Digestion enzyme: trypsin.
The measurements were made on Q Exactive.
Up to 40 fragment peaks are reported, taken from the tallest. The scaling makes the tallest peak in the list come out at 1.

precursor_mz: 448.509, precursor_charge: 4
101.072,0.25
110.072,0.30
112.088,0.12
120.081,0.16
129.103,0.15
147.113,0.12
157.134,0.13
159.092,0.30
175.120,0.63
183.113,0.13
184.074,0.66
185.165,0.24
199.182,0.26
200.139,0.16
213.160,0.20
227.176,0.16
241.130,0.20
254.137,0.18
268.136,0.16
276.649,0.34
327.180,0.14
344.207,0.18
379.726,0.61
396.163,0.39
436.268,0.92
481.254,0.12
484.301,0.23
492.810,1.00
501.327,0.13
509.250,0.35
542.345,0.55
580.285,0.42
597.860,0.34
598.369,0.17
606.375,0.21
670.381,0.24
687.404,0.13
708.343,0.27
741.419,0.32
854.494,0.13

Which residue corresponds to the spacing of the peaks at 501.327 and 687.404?
The two peaks differ by 186.077; this matches tryptophan (W), residue mass 186.079.

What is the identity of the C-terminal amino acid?
That is arginine (R).

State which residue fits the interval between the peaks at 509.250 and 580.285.
The distance between the peaks is 71.035, which fits the residue mass of alanine (A), 71.037.

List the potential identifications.
SGHNLAQVLLAWGLRR, 0.99

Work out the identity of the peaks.
175.120 y1 +R | 501.327 y4 +GLR | 687.404 y5 +W | 344.207 y5++ | 379.726 y6++ +A | 436.268 y7++ +L | 492.810 y8++ +L | 542.345 y9++ +V | 606.375 y10++ +Q | 396.163 b4 | 509.250 b5 +L | 580.285 b6 +A | 708.343 b7 +Q | 484.301 y4-NH3 | 670.381 y5-NH3 | 741.419 y6-NH3 | 854.494 y7-NH3 | 597.860 y10-NH3++ | 481.254 a5 | 185.165 internal VL-CO | 199.182 internal LL-CO | 213.160 internal VL | 227.176 internal LL | 101.072 imm Q | 110.072 imm H | 112.088 imm R-NH3 | 159.092 imm W

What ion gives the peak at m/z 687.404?
The signal at m/z 687.404 is annotated y5: the last 5 residues (WGLRR), charge 1+.

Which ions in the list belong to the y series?
y1, y4, y5, y6, y7, y8, y9 and y10.

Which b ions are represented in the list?
b4, b5, b6 and b7.

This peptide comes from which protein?
Gld1 (gcy-1, Q7S3U4), residues 251 to 266.